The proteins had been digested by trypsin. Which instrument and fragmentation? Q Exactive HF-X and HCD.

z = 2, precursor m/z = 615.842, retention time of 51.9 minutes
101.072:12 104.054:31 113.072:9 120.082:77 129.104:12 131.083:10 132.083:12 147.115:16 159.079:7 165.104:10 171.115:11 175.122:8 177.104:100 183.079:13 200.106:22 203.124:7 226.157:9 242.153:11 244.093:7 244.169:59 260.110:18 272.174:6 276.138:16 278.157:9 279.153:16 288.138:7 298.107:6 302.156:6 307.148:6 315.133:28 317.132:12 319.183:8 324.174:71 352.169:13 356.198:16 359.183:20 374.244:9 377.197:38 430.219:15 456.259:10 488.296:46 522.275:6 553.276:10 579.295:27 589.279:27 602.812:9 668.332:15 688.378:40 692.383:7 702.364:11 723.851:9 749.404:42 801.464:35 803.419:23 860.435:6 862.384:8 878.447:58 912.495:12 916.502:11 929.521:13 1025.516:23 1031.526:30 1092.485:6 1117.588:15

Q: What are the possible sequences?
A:
1. IGMQIAEPLMK (99%)

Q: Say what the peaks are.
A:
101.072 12 imm(Q)
104.054 31 imm(M)
113.072 9 ?
120.082 77 ?
129.104 12 y1-H2O
131.083 10 ?
132.083 12 ?
147.115 16 y1
159.079 7 ?
165.104 10 ?
171.115 11 b2
175.122 8 ?
177.104 100 ?
183.079 13 ?
200.106 22 ?
203.124 7 ?
226.157 9 ?
242.153 11 ?
244.093 7 ?
244.169 59 ?
260.110 18 ?
272.174 6 ?
276.138 16 ?
278.157 9 y2
279.153 16 ?
288.138 7 ?
298.107 6 ?
302.156 6 b3
307.148 6 ?
315.133 28 ?
317.132 12 internal-GMQ
319.183 8 ?
324.174 71 ?
352.169 13 ?
356.198 16 ?
359.183 20 ?
374.244 9 ?
377.197 38 ?
430.219 15 b4
456.259 10 y8-H2O^2+
488.296 46 y4
522.275 6 y9-NH3^2+
553.276 10 ?
579.295 27 ?
589.279 27 ?
602.812 9 ?
668.332 15 ?
688.378 40 y6
692.383 7 ?
702.364 11 ?
723.851 9 ?
749.404 42 ?
801.464 35 y7
803.419 23 ?
860.435 6 ?
862.384 8 ?
878.447 58 ?
912.495 12 y8-NH3
916.502 11 ?
929.521 13 y8
1025.516 23 ?
1031.526 30 ?
1092.485 6 ?
1117.588 15 y10

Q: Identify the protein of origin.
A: ABC transporter ATP-binding protein (KIJ07_01300, A0ABS7V1N6, Leuconostoc gelidum), residues 111 to 121 (other genes whose proteins hold it: 1).

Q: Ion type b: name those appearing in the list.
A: b2, b3 and b4.

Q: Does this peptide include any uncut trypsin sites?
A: It has none.